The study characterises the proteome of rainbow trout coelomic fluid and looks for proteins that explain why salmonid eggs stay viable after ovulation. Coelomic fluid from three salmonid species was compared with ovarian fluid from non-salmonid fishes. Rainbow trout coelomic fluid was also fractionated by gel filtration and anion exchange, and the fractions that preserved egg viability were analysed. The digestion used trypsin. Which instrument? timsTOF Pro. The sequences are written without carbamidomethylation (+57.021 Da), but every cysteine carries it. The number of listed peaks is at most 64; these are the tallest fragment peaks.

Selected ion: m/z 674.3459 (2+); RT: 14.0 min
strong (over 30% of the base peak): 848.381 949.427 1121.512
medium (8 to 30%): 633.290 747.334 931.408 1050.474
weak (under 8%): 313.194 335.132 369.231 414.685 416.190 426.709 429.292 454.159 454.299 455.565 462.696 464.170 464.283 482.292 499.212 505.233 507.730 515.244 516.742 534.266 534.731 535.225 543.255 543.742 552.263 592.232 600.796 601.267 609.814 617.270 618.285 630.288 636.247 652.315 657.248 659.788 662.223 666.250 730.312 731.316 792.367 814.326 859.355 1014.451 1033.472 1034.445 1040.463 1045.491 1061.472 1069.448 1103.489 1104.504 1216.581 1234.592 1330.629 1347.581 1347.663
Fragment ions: 505.233 = y4, 633.290 = y5 +Q, 747.334 = y6 +N, 848.381 = y7 +T, 949.427 = y8 +T, 1050.474 = y9 +T, 1121.512 = y10 +A, 1234.592 = y11 +I, 730.312 = y6-17, 931.408 = y8-18, 1216.581 = y11-18, 482.292 = b5-18
Possible peptides:
1) LIATTTNQNTDR - very strong
PTMs: none; Molecular formula: C54H94N18O22; Backbone bonds with an ion: 8 of 11; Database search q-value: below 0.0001; Measured neutral mass: 1346.677 Da; Stretches of unproven order: N9-R12